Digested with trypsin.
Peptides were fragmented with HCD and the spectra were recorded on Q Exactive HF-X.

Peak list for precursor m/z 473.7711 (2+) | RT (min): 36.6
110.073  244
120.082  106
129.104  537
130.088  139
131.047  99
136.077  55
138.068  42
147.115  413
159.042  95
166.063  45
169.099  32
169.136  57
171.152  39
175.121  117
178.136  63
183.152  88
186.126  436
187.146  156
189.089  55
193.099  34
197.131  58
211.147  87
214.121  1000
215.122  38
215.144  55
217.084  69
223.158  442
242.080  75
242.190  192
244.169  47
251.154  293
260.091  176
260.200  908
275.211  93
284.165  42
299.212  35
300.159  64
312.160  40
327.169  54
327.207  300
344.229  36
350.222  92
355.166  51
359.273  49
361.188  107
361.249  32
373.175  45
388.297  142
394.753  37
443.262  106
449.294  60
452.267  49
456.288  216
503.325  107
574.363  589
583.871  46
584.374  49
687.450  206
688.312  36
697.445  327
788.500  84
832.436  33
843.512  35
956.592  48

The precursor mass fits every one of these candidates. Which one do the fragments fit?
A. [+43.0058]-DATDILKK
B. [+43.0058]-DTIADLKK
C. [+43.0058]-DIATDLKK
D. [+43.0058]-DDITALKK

Choice B ([+43.0058]-DTIADLKK). b and y ions matched: 6 for A, 12 for B, 7 for C and 6 for D.

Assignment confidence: strong
Peak annotations: y5 574.363; y1-H2O 129.104; y1 147.115; y6 687.450; b2 260.091; y3 388.297; y1-NH3 130.088; y4 503.325; a1 131.047; b1 159.042; y2 275.211; y7 788.500; b2-H2O 242.080; IAD internal 300.159; b3-H2O 355.166; b3 373.175; y7^2+ 394.753; y6^2+ 344.229